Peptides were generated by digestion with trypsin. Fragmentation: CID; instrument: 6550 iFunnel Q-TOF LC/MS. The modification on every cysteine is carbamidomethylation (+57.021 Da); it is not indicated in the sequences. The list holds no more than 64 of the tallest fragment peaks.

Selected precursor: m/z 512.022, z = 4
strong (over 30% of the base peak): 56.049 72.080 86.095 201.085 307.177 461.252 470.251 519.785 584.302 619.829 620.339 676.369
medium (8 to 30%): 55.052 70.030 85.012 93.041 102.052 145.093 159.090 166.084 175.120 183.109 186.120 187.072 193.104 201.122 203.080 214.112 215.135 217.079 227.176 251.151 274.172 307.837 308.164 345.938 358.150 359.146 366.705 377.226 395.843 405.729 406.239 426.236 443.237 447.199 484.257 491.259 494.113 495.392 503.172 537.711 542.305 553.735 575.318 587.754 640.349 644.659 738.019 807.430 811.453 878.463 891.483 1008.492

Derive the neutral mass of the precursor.
2044.059 Da, i.e. (m/z − 1.00728) × 4.

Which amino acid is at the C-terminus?
Arginine, R.

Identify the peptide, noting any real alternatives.
LGPHVATMAEVEGLEAHKR (prob. 0.99)

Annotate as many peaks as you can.
175.120: y1
640.349: y5
377.226: y6 2+
405.729: y7 2+
470.251: y8 2+
519.785: y9 2+
584.302: y10 2+
619.829: y11 2+
644.659: y18 3+
575.318: b6
676.369: b7
807.430: b8
878.463: b9
461.252: y8-H2O 2+
72.080: immonium V
86.095: immonium L/I

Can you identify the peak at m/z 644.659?
The annotation at m/z 644.659 is y18 3+, which stands for the last 18 residues (GPHVATMAEVEGLEAHKR), charge 3+.

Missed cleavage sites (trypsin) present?
Yes; the enzyme missed 1, after K18.